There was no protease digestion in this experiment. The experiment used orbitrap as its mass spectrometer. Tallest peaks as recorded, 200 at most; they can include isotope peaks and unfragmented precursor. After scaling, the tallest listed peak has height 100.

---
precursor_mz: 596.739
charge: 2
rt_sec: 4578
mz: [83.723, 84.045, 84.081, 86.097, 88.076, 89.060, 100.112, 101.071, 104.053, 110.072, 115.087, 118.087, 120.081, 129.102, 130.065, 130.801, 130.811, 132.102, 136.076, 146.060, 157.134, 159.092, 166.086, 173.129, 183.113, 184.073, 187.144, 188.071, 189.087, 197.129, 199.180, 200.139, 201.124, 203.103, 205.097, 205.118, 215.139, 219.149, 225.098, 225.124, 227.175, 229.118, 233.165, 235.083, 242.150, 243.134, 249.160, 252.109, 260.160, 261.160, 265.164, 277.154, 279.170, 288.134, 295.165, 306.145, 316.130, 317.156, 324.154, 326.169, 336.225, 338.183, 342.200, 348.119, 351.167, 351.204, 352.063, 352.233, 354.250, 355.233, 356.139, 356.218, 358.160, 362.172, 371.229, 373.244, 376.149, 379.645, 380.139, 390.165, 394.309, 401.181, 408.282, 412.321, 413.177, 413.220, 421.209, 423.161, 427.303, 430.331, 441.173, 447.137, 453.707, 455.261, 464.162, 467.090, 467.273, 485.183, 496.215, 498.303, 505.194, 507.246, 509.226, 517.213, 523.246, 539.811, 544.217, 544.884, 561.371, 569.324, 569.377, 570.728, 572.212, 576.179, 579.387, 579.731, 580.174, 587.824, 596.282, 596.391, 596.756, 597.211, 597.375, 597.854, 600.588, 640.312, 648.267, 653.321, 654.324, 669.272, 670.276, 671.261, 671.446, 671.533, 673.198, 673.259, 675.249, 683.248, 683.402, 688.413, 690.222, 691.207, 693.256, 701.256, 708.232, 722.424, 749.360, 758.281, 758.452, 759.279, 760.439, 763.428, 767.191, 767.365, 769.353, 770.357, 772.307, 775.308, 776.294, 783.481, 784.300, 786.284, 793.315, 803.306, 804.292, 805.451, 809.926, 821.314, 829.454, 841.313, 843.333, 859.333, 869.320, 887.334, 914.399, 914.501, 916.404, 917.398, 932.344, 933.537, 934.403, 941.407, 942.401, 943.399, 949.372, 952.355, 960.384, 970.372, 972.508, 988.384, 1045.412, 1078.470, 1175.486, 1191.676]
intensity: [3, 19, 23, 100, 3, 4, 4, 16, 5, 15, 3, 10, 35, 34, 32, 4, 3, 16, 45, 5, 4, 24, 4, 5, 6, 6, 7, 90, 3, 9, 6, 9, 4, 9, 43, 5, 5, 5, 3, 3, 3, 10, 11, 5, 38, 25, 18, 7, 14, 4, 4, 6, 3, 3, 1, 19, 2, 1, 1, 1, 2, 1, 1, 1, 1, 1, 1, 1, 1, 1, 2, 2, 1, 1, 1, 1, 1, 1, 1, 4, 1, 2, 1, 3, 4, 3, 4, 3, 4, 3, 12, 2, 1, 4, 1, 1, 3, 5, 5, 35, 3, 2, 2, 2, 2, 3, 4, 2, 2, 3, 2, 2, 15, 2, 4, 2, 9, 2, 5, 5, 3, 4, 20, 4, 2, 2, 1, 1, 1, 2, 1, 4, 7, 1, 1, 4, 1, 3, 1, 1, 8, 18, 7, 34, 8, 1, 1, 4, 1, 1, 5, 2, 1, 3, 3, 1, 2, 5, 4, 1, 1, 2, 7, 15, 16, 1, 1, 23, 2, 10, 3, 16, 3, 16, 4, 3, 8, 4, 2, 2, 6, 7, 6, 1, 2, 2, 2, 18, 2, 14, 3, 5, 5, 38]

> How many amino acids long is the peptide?
Number of residues: 9.

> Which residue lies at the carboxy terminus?
Residue: tryptophan (W).

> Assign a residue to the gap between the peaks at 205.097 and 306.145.
gap=101.048; residue=threonine (T); residue mass=101.048

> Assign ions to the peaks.
205.097  y(1) +W
306.145  y(2) +T
441.173  b(4)
572.212  b(5) +M
701.256  b(6) +E
887.334  b(7) +W
988.384  b(8) +T
288.134  y(2)-18
544.217  y(8)-18^2+
423.161  b(4)-18
683.248  b(6)-18
869.320  b(7)-18
970.372  b(8)-18
189.087  a(2)
413.177  a(4)
673.259  a(6)
960.384  a(8)
84.045  imm(E-18)
104.053  imm(M)
110.072  imm(H)
159.092  imm(W)

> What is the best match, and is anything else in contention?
{"SESHMEWTW": "99%"}

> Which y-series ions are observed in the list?
y1 and y2.

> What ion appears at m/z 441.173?
m/z 441.173: b(4), the first 4 residues (SESH), charge 1+.

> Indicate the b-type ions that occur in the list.
b4, b5, b6, b7 and b8.

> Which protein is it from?
Phosphatidate phosphatase LPIN2 (LPIN2, Q92539), residues 258 to 266.